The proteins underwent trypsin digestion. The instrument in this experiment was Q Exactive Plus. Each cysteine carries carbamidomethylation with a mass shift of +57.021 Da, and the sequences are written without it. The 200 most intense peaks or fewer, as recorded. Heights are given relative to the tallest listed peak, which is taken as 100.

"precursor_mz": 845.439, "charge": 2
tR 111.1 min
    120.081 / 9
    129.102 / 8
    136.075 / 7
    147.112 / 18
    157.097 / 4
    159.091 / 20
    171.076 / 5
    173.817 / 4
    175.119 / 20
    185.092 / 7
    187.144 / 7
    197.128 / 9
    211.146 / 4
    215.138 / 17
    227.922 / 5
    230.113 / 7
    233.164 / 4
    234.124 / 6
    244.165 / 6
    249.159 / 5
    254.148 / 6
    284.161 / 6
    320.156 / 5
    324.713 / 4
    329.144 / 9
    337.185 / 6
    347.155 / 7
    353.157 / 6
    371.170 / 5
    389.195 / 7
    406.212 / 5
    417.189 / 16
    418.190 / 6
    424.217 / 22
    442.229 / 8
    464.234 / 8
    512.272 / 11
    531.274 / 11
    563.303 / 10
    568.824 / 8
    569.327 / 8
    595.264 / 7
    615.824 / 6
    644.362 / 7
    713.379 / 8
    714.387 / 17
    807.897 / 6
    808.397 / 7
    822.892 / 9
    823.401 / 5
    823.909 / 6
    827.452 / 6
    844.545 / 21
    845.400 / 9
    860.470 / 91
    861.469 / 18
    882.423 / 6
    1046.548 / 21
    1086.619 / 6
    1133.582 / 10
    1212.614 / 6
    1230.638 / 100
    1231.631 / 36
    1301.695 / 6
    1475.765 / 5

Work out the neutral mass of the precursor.
It comes to 1688.863 Da, via (m/z − 1.00728) × 2.

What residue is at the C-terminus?
Lysine [K].

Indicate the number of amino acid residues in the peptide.
Residue count: 16.

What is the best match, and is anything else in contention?
LTSSAPSWPSLVDTTK (very high)

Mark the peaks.
147.112 = y1 +K | 464.234 = y4 +DTT | 563.303 = y5 +V | 860.470 = y8 +PSL | 1046.548 = y9 +W | 1133.582 = y10 +S | 1230.638 = y11 +P | 615.824 = y11++ | 215.138 = b2 +LT | 389.195 = b4 +SS | 129.102 = y1-H2O | 1212.614 = y11-H2O | 197.128 = b2-H2O | 284.161 = b3-H2O | 442.229 = b5-H2O | 187.144 = a2 | 157.097 = PS-CO internal | 185.092 = PS internal | 347.155 = TSSA internal | 371.170 = PSW internal | 512.272 = PSLVD internal | 159.091 = imm(W) | 861.469 = y8 13C | 1231.631 = y11 13C